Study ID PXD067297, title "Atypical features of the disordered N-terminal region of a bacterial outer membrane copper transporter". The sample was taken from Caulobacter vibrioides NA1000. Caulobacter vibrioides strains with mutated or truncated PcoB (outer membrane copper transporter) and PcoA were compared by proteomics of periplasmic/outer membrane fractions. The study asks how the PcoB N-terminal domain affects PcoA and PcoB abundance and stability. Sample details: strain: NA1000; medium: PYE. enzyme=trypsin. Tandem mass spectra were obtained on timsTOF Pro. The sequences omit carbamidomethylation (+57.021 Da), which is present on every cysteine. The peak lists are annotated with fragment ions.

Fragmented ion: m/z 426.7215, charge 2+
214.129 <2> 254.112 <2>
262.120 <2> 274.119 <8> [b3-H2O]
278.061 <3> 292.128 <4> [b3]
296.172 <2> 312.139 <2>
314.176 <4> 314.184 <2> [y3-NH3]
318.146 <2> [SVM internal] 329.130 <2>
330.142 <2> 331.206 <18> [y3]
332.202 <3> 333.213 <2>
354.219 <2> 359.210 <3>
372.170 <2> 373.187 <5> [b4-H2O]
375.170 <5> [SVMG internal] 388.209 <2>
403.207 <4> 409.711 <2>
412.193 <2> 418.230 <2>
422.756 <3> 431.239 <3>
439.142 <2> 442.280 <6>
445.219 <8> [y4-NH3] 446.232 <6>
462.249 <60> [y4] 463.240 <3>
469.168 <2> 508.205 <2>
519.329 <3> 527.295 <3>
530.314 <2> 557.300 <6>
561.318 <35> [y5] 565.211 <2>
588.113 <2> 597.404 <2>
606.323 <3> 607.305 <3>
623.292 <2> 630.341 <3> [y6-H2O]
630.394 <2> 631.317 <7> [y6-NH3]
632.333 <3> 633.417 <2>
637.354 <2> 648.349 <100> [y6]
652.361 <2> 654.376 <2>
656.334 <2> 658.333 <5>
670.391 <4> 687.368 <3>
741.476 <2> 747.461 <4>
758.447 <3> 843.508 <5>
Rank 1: GFSVMGVR
ID confidence: high
Modified residues: none
Explained intensity: 65%
Backbone bonds with an ion: 4 of 7
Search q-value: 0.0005
Protein match: Quinone oxidoreductase (CCNA_00809, A0A0H3C6C3)
Protein's organism: Caulobacter vibrioides
Order not shown by the fragments: G1-F2, G6-R8